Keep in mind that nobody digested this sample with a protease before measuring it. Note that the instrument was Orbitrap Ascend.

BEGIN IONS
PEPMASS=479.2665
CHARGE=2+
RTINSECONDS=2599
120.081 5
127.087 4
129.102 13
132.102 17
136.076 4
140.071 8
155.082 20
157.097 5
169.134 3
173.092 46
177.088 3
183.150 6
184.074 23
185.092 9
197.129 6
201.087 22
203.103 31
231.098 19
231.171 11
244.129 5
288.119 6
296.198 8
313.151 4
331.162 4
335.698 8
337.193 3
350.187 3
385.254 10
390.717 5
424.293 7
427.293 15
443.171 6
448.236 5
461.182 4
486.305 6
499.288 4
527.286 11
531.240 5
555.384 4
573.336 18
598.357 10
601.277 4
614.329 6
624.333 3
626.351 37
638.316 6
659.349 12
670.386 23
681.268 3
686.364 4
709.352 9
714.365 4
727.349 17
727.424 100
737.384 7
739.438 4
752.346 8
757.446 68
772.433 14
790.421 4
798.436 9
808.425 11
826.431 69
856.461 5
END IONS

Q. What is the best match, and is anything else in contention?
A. AESDKPVVI
How sure: secure, 99%

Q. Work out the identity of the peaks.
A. b8 826.431 | y7 757.446 | a2 173.092 | b2 201.087 | y1 132.102 | y4 427.293 | y2 231.171 | b8-H2O 808.425 | b7-H2O 709.352 | a8 798.436 | internal PVV 296.198 | internal KPVV 424.293 | b3 288.119 | b5 531.240 | internal SDK 331.162 | y5 555.384 | internal SDK-H2O 313.151 | y7-H2O 739.438
Probable co-eluting peptide: TEGPSTPRL, charge 2, m/z 479.25; its peaks: b2 231.098 | y3 385.254 | y4 486.305 | y5 573.336 | y6 670.386